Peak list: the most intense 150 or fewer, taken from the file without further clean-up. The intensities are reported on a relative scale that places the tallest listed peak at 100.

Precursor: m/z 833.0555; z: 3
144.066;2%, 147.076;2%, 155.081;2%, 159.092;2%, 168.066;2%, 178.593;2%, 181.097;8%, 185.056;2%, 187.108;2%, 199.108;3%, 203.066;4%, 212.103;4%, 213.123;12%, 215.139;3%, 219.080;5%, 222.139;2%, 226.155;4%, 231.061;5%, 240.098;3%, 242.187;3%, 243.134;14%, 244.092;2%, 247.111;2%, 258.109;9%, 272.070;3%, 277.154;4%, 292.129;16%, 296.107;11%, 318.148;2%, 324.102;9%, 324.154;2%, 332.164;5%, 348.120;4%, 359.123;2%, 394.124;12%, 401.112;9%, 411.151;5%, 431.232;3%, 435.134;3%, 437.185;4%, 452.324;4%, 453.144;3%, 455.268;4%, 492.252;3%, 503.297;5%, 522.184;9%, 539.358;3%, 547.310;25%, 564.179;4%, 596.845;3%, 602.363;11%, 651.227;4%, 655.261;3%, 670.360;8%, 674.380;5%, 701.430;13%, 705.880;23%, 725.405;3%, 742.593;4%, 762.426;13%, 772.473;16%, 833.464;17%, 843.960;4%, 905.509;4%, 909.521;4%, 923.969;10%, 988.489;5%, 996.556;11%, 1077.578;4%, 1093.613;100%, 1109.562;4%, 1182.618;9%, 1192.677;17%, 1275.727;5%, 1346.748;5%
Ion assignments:
y5: 503.297
y6: 602.363
y7: 701.430
y8: 772.473
y9: 909.521
y9²⁺: 455.268
y10: 996.556
y11: 1093.613
y11²⁺: 547.310
y12: 1192.677
y12²⁺: 596.845
y13²⁺: 670.360
y14²⁺: 705.880
y15²⁺: 762.426
y16²⁺: 843.960
y17²⁺: 923.969
y18²⁺: 988.489
b2: 231.061
b3: 394.124
b4: 522.184
b5: 651.227
y14-CH4SO: 1346.748
a2: 203.066
internal-AM[+15.9949]: 219.080
internal-QE-H2O: 240.098
internal-M[+15.9949]V: 247.111
internal-QE: 258.109
internal-YL: 277.154
internal-YQ: 292.129
internal-C[+57.0215]Y-CO: 296.107
internal-AM[+15.9949]V: 318.148
internal-C[+57.0215]Y: 324.102
internal-LAM[+15.9949]: 332.164
internal-LAM[+15.9949]V: 431.232
internal-EC[+57.0215]Y-H2O: 435.134
internal-C[+57.0215]YL: 437.185
internal-EC[+57.0215]Y: 453.144
Peptide call: DDYQEC[+57.0215]YLAM[+15.9949]VPSHAVVARTVG 0.99
Calculated monoisotopic mass: 2496.1413 Da; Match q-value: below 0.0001; Precursor neutral mass: 2496.145 Da

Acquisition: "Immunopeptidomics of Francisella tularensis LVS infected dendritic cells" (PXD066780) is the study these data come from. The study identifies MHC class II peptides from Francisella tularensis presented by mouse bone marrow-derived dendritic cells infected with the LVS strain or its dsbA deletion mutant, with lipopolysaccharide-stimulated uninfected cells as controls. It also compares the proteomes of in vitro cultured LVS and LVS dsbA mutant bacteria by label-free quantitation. These peptides were analyzed without prior protease digestion. The data come from Q Exactive.